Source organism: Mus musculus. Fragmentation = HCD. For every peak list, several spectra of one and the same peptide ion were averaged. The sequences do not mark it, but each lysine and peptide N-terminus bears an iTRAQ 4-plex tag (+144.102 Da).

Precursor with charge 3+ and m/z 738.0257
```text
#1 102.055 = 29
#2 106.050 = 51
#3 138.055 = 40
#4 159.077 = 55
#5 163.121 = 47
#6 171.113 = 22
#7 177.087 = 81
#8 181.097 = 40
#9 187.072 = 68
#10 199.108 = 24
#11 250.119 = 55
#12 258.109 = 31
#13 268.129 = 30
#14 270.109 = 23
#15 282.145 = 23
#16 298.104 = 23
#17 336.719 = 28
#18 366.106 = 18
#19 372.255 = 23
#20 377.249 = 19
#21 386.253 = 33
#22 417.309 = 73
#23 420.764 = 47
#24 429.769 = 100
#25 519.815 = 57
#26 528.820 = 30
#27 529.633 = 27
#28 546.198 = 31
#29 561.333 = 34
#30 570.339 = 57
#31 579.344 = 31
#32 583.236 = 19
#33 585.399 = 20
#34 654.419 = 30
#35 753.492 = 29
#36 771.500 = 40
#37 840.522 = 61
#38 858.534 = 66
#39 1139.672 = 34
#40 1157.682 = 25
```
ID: KPASVSPTTPTS(ph)PTEGEAS 0.65 or KPASVSPTTPTSPT(ph)EGEAS 0.15 or KPASVSPTTPT(ph)SPTEGEAS 0.10 or KPASVSPTT(ph)PTSPTEGEAS 0.05
Source protein: Cytoplasmic dynein 1 light intermediate chain 1 (Dync1li1, Q8R1Q8)
Protein positions: 505-523
Organism: Mus musculus
Identified fragments (first sequence):
mz,ion
102.055,immonium E
106.050,y1
159.077,y2-H2O
171.113,internal-PT-CO
177.087,y2
181.097,internal-PT-H2O
187.072,internal-EG
199.108,internal-PT
258.109,internal-GEA
336.719,b4²⁺
366.106,internal-PTS(ph)
377.249,b5-H2O²⁺
386.253,b5²⁺
417.309,b1
420.764,b6-H2O²⁺
429.769,b6²⁺
519.815,b8-H2O²⁺
528.820,b8²⁺
570.339,b9-H2O²⁺
579.344,b9²⁺
585.399,b3
654.419,b4-H2O
753.492,b5-H2O
771.500,b5
840.522,b6-H2O
858.534,b6
1139.672,b9-H2O
1157.682,b9